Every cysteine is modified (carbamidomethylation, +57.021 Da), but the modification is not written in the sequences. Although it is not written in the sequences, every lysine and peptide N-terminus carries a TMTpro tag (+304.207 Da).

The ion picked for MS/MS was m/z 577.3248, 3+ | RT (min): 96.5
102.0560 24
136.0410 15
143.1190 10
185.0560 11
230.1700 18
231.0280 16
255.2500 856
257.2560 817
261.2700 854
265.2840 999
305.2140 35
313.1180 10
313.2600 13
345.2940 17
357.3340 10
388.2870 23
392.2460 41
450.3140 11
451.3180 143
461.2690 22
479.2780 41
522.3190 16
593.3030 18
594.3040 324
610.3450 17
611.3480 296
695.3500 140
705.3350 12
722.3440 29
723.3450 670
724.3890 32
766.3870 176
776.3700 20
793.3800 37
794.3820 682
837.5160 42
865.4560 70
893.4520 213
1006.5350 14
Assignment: SSDEAVILCK, probability 99%
Elemental formula: C62[13C]14H130N14[15N]4O24S | Theoretical neutral mass: 1728.9577 Da | Explained intensity: 44% | Backbone bonds with an ion: 9 of 9 | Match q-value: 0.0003 | Residues whose order the peaks leave open: none
Peak labels: 451.3180 y1; 611.3480 y2; 837.5160 y4; 392.2460 b1; 479.2780 b2; 594.3040 b3; 723.3450 b4; 794.3820 b5; 893.4520 b6; 1006.5350 b7; 461.2690 b2-H2O; 705.3350 b4-H2O; 776.3700 b5-H2O; 695.3500 a4; 766.3870 a5; 865.4560 a6; 102.0560 Imm-E; 305.2140 whole tag

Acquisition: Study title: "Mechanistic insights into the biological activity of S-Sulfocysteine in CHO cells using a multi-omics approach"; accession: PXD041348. This sample is of Cricetulus griseus origin. Experimental condition: run type: fraction series; strain: CHO-K1 GS; material: cells; extract: tryptic peptides, high pH reversed-phase fraction; fraction: fraction 2. Proteins were proteolysed with trypsin. What were the spectra measured on? timsTOF Pro.